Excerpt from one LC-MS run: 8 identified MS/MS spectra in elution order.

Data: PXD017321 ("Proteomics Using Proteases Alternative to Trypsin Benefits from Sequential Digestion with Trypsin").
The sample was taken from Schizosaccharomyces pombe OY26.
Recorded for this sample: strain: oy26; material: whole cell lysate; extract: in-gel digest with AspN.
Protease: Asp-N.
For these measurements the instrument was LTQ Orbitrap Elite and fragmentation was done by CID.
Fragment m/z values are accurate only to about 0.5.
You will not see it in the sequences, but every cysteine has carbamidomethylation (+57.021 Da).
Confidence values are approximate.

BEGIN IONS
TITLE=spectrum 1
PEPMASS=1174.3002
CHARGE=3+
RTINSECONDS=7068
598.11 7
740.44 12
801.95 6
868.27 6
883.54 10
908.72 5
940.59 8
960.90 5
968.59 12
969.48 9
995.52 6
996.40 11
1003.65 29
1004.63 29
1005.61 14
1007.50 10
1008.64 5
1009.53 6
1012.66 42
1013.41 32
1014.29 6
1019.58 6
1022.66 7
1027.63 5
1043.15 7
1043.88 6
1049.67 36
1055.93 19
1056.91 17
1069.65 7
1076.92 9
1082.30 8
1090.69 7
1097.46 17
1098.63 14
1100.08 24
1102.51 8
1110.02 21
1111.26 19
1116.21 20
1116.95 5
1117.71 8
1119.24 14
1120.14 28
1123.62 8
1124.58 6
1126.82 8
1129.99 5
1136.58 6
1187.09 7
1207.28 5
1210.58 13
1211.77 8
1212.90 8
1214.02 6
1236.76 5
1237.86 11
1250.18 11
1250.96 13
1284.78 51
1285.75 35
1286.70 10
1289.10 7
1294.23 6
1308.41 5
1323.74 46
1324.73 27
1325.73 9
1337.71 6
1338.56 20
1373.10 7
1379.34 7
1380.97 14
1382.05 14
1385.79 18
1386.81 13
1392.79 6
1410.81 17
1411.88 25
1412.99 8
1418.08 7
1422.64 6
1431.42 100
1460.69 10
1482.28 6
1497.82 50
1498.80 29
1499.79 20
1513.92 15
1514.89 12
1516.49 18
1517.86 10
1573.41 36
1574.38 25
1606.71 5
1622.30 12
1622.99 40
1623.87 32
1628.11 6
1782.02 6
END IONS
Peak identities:
| m/z | ion |
|---|---|
| 940.59 | a(9) |
| 968.59 | b(9) |
| 969.48 | b(9) 13C |
| 995.52 | b(19)-H2O^2 |
| 1003.65 | y(10) |
| 1004.63 | b(19)^2 |
| 1012.66 | y(20)^2 |
| 1100.08 | y(22)^2 |
| 1119.24 | b(21)^2 |
| 1210.58 | b(11) |
| 1211.77 | b(11) 13C |
| 1212.90 | y(24)^2 |
| 1284.78 | y(13) |
| 1285.75 | y(13) 13C |
| 1323.74 | b(12) |
| 1324.73 | b(12) 13C |
| 1337.71 | b(25)^2 |
| 1385.79 | y(14) |
| 1386.81 | y(14) 13C |
| 1392.79 | b(13)-H2O |
| 1410.81 | b(13) |
| 1497.82 | b(14) |
| 1498.80 | b(14) 13C |
| 1513.92 | y(15) |
| 1514.89 | y(15) 13C |
| 1516.49 | b(29)^2 |
| 1622.30 | b(31)^2 |
Candidate sequences: {"DVGCAPRLVELLSSPSVNIQTPALRSVGNIVTGT": 0.90}

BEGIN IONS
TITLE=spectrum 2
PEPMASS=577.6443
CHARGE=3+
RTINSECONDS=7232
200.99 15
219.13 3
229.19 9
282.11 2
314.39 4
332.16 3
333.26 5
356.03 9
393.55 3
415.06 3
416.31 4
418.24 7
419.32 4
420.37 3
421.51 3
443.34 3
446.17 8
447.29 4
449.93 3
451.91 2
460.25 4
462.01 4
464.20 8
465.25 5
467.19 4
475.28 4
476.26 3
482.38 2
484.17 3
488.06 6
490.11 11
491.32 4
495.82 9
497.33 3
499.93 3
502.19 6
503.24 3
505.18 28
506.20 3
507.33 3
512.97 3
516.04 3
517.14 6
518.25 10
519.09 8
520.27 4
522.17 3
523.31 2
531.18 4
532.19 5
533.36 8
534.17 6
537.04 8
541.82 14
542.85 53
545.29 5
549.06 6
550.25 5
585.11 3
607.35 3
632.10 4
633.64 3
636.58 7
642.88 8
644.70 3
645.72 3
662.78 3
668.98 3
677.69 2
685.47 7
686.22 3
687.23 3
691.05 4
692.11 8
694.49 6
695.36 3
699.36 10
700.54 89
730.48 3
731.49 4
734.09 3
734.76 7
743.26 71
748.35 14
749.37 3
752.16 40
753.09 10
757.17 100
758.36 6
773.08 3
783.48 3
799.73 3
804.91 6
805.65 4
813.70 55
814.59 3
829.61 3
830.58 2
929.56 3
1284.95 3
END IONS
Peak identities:
| m/z | ion |
|---|---|
| 200.99 | a(2) or y(2)-H2O |
| 219.13 | y(2) |
| 229.19 | b(2) |
| 332.16 | y(3) |
| 460.25 | y(4) |
| 518.25 | a(5) |
| 700.54 | b(13)^2 |
| 748.35 | b(14)-NH3^2 or b(14)-H2O^2 |
| 752.16 | y(14)^2 |
| 757.17 | b(14)^2 |
| 813.70 | b(15)^2 |
Candidate sequences: {"DLDDSAIVSKLNQILS": 0.99}

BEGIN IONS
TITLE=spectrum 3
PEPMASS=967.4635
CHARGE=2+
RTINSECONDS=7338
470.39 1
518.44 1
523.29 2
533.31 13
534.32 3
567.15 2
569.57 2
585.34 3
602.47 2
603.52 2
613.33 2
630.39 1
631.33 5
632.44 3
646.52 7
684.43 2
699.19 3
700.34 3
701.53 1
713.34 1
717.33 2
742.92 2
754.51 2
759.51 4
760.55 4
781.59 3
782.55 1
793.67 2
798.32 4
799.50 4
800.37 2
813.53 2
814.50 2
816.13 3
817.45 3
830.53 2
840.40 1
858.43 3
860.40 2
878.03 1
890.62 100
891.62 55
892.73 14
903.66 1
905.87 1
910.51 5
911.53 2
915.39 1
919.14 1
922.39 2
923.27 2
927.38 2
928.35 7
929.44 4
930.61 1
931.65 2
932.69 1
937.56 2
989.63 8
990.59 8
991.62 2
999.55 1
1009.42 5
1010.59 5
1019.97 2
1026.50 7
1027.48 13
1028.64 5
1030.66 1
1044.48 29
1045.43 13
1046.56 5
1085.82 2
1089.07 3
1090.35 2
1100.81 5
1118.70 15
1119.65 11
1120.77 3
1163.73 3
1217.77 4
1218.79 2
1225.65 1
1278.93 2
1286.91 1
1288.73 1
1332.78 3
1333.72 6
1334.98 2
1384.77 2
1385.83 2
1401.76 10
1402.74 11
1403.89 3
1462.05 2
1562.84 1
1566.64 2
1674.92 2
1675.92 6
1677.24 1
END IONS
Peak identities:
| m/z | ion |
|---|---|
| 533.31 | y(4) |
| 534.32 | y(4) 13C |
| 585.34 | b(6)-NH3 |
| 646.52 | y(5) |
| 699.19 | b(7)-H2O |
| 793.67 | y(6) |
| 798.32 | b(8)-H2O |
| 890.62 | y(7) |
| 891.62 | y(7) 13C |
| 927.38 | b(9)-H2O |
| 928.35 | b(9)-NH3 |
| 929.44 | b(9)-NH3 13C |
| 989.63 | y(8) |
| 1026.50 | b(10)-H2O |
| 1027.48 | b(10)-NH3 |
| 1028.64 | b(10)-NH3 13C |
| 1044.48 | b(10) |
| 1045.43 | b(10) 13C |
| 1100.81 | y(9)-H2O |
| 1118.70 | y(9) |
| 1119.65 | y(9) 13C |
| 1217.77 | y(10) |
| 1218.79 | y(10) 13C |
| 1332.78 | y(11) |
| 1401.76 | b(13) |
| 1402.74 | b(13) 13C |
| 1674.92 | b(15) |
Candidate sequences: {"DDANGEDVEVPFICIKL": 0.99}

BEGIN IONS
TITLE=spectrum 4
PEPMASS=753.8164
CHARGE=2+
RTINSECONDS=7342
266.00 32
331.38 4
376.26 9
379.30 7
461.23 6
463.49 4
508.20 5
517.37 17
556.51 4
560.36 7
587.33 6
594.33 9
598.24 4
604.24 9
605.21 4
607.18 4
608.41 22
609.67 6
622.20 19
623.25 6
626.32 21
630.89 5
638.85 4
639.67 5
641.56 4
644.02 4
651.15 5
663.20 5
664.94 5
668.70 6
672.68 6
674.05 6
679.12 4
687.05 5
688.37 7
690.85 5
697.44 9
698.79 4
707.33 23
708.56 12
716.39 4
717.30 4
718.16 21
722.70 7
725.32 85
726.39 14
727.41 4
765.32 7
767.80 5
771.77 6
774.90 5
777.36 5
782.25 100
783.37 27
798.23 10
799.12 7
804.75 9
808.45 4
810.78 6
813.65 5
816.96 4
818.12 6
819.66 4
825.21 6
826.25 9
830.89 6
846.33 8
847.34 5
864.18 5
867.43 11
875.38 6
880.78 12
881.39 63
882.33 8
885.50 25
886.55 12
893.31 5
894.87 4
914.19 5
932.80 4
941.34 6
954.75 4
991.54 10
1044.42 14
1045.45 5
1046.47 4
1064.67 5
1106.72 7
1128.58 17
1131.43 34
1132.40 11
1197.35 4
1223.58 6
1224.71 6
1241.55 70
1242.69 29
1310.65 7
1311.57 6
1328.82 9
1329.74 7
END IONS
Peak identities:
| m/z | ion |
|---|---|
| 266.00 | y(2) |
| 376.26 | b(3) |
| 379.30 | y(3) |
| 508.20 | y(4) |
| 598.24 | a(5) |
| 604.24 | y(5)-H2O |
| 608.41 | b(5)-H2O |
| 622.20 | y(5) |
| 623.25 | y(5) 13C |
| 626.32 | b(5) |
| 707.33 | b(6)-H2O |
| 725.32 | b(6) |
| 726.39 | b(6) 13C |
| 765.32 | y(6)-NH3 |
| 782.25 | y(6) |
| 783.37 | y(6) 13C |
| 867.43 | b(7)-H2O |
| 881.39 | y(7) |
| 882.33 | y(7) 13C |
| 885.50 | b(7) |
| 886.55 | b(7) 13C |
| 1044.42 | y(8) |
| 1045.45 | y(8) 13C |
| 1128.58 | b(9) |
| 1131.43 | y(9) |
| 1132.40 | y(9) 13C |
| 1223.58 | b(10)-H2O |
| 1241.55 | b(10) |
| 1242.69 | b(10) 13C |
| 1310.65 | b(11)-H2O |
Candidate sequences: {"DLFSYVCNEISC": 0.99}

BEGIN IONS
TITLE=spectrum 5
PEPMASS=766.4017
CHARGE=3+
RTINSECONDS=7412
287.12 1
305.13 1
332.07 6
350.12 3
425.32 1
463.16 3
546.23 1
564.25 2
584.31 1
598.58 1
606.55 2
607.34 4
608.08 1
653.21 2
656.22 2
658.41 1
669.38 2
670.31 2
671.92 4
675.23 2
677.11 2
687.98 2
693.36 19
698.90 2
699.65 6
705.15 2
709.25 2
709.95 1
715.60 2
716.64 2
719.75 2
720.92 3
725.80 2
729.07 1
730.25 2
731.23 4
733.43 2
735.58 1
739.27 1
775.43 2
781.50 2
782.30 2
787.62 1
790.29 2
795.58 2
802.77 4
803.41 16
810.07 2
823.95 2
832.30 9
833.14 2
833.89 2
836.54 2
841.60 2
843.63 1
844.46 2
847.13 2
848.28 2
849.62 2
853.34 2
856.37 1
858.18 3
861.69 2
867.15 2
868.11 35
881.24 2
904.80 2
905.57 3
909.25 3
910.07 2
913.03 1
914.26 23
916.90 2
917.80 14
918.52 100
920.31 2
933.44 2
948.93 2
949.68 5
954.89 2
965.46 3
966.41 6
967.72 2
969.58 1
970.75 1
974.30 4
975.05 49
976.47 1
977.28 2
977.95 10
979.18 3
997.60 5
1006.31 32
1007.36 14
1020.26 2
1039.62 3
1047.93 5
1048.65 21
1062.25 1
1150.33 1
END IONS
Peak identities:
| m/z | ion |
|---|---|
| 332.07 | b(3)-H2O |
| 350.12 | b(3) |
| 463.16 | b(4) |
| 671.92 | y(11)^2 |
| 693.36 | b(6) |
| 803.41 | y(13)^2 |
| 917.80 | y(15)^2 |
Candidate sequences: {"DSFLTEVYEEIQKNEIVLK": 0.90}

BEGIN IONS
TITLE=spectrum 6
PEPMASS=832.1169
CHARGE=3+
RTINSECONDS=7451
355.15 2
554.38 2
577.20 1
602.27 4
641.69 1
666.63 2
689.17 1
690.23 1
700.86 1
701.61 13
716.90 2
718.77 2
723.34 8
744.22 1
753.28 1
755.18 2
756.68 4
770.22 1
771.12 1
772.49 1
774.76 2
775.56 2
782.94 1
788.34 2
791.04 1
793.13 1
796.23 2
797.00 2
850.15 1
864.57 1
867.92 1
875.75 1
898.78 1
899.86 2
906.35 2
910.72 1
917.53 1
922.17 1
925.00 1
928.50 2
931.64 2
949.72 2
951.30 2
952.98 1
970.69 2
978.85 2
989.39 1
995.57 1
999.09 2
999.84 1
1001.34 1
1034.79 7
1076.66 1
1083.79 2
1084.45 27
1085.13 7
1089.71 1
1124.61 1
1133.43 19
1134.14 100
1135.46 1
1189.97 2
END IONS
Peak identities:
| m/z | ion |
|---|---|
| 723.34 | b(20)^3 |
| 1034.79 | b(19)^2 |
| 1084.45 | b(20)^2 |
| 1133.43 | y(21)^2 or b(21)^2 |
Candidate sequences: {"DIHFSPTGLICLENTIKGAVVPL": 0.90}

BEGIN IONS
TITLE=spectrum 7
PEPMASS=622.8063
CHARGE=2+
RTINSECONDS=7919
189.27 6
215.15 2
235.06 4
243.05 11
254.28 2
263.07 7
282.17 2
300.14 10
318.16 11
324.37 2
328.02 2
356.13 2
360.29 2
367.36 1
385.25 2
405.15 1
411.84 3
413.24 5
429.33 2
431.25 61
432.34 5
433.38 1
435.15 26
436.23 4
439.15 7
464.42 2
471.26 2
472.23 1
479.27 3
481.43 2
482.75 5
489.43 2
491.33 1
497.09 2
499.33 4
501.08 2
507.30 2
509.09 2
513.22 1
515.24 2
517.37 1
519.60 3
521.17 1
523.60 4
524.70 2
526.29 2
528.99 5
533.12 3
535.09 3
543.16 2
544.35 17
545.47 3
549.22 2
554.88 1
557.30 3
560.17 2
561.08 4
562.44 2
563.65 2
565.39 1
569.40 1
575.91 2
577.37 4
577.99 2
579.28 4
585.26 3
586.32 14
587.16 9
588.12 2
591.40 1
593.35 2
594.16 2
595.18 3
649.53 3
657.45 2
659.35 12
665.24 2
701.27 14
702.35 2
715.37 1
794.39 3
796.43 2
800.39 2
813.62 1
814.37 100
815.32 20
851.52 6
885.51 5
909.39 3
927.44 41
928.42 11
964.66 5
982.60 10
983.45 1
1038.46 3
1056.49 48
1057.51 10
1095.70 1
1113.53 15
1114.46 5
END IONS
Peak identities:
| m/z | ion |
|---|---|
| 189.27 | y(2) |
| 235.06 | a(2) |
| 263.07 | b(2) |
| 300.14 | y(3)-H2O |
| 318.16 | y(3) |
| 360.29 | b(3) |
| 413.24 | y(4)-H2O |
| 431.25 | y(4) |
| 432.34 | y(4) 13C |
| 439.15 | b(4)-H2O |
| 544.35 | y(5) |
| 545.47 | y(5) 13C |
| 586.32 | b(5) |
| 659.35 | y(6) |
| 701.27 | b(6) |
| 702.35 | b(6) 13C |
| 796.43 | b(7)-H2O |
| 814.37 | b(7) |
| 815.32 | b(7) 13C |
| 885.51 | y(8) |
| 909.39 | b(8)-H2O |
| 927.44 | b(8) |
| 928.42 | b(8) 13C |
| 982.60 | y(9) |
| 983.45 | y(9) 13C |
| 1038.46 | b(9)-H2O |
| 1056.49 | b(9) |
| 1057.51 | b(9) 13C |
| 1113.53 | b(10) |
| 1114.46 | b(10) 13C |
Candidate sequences: {"DFPPEDILEGL": 0.99}

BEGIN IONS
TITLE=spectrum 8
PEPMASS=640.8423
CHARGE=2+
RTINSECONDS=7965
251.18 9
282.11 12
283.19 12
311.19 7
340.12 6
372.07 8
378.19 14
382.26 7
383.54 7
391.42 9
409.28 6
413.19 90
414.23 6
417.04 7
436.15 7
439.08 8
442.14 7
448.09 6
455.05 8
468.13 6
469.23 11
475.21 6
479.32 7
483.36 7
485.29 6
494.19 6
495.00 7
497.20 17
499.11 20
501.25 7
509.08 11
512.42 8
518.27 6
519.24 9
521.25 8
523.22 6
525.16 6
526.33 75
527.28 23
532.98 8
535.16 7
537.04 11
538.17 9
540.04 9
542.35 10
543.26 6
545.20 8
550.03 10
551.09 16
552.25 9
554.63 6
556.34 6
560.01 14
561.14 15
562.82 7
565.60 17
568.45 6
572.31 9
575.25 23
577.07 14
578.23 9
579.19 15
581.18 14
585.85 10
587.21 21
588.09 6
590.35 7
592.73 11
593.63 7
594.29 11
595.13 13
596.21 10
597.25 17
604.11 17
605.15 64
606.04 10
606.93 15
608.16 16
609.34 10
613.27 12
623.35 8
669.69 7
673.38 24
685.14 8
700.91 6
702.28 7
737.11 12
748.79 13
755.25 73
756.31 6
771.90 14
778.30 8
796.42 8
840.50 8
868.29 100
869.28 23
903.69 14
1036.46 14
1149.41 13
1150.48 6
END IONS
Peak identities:
| m/z | ion |
|---|---|
| 378.19 | b(3) |
| 413.19 | y(4) |
| 414.23 | y(4) 13C |
| 526.33 | y(5) |
| 527.28 | y(5) 13C |
| 608.16 | b(5) |
| 673.38 | y(6) |
| 755.25 | b(6) |
| 756.31 | b(6) 13C |
| 868.29 | b(7) |
| 869.28 | b(7) 13C |
| 1036.46 | b(9) |
Candidate sequences: {"DYVTEFIPALL": 0.99}